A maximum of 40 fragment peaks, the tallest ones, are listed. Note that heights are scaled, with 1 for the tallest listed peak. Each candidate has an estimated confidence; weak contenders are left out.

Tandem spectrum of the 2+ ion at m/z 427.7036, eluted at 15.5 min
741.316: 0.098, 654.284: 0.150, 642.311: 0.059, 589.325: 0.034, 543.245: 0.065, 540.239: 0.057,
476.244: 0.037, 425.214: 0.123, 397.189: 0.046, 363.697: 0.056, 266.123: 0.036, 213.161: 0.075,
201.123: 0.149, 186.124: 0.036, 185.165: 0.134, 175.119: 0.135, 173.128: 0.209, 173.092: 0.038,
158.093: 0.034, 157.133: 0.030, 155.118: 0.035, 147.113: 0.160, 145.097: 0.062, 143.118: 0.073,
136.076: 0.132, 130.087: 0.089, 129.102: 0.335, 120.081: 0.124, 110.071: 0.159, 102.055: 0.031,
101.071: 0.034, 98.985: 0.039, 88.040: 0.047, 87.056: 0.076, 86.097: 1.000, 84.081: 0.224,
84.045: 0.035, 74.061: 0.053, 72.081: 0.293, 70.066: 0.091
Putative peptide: TVNDSYR (95%)
Calculated monoisotopic mass: 853.3930 Da
Intensity explained: 31%
Cleavages seen: 4 of 6
Measured neutral mass: 853.393 Da
Specificity: one end was not made by the enzyme
Identified fragments: imm V = 72.081, a1 = 74.061, imm N = 87.056, imm D = 88.040, imm Y = 136.076, y1-NH3 = 158.093, a2 = 173.128, y1 = 175.119, b2 = 201.123, y3 = 425.214, y4 = 540.239, y5 = 654.284

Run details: Protease: trypsin.